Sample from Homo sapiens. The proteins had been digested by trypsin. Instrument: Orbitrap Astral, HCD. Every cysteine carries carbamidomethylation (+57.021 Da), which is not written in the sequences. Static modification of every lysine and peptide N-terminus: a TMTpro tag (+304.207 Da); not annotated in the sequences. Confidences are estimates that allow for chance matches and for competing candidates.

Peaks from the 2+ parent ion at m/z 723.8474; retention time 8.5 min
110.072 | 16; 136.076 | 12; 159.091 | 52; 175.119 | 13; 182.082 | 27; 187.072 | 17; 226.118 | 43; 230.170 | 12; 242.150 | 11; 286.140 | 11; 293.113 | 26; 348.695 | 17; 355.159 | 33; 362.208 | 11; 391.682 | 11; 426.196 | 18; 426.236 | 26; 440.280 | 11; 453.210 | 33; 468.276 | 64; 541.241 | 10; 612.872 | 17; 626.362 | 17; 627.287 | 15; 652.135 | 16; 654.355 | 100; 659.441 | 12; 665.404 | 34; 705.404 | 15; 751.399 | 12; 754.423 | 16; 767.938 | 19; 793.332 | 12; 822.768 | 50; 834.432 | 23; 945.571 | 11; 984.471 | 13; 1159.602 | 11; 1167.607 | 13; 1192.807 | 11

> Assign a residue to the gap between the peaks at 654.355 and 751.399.
That is a gap of 97.044, so it matches proline (P) (residue mass 97.053).

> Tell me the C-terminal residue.
The residue is tyrosine (Y).

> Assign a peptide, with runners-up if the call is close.
- YWPQEAGEY	strong

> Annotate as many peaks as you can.
y1 182.08, y7 793.33, b1 468.28, b2 654.36, b3 751.40, y2-H2O 293.11, a1 440.28, a2 626.36, internal PQE 355.16, internal PQEA 426.20, internal WPQE 541.24, immonium Y 136.08, immonium W 159.09

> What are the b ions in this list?
b1, b2 and b3.

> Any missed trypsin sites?
Missed sites: 0.